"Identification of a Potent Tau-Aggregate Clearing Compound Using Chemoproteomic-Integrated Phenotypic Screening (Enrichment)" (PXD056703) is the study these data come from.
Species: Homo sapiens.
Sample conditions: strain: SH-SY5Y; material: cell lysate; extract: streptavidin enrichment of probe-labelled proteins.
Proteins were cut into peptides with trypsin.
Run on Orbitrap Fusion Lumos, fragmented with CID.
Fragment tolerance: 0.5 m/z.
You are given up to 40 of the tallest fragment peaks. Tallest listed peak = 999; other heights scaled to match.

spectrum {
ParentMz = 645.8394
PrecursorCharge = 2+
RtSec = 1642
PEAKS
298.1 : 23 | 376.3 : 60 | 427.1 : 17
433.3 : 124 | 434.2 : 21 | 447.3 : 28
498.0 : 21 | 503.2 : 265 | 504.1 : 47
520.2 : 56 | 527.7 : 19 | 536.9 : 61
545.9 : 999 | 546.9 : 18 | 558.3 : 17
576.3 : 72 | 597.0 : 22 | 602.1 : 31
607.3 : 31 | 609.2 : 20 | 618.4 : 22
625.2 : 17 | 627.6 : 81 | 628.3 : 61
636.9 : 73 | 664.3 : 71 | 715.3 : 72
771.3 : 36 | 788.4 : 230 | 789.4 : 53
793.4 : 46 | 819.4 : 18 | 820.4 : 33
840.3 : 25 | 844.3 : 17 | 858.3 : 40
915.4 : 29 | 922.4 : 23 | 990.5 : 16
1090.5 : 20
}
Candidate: SLPAEEGSSGK(tmt)
Match probability: 99%
Other possibilities: none found
Molecular formula: C51[13C]4H92N13[15N]O21; Matched intensity: 68%; Protein match: G patch domain-containing protein 8 (GPATCH8, Q9UKJ3); Protein positions: 758-768; Organism: Homo sapiens; Residues the ladder does not order: S1-L2
Annotated peaks: b3 (298.1) | y1 (376.3) | y2 (433.3) | y2 iso1 (434.2) | y3-NH3 (503.2) | y3-NH3 iso1 (504.1) | y3 (520.2) | y9²⁺ (545.9) | y4 (607.3) | b6-H2O (609.2) | precursor-H2O²⁺ (636.9) | y5 (664.3) | b8 (771.3) | y6 (793.4) | b9-H2O (840.3) | b9 (858.3) | b10 (915.4) | y7 (922.4)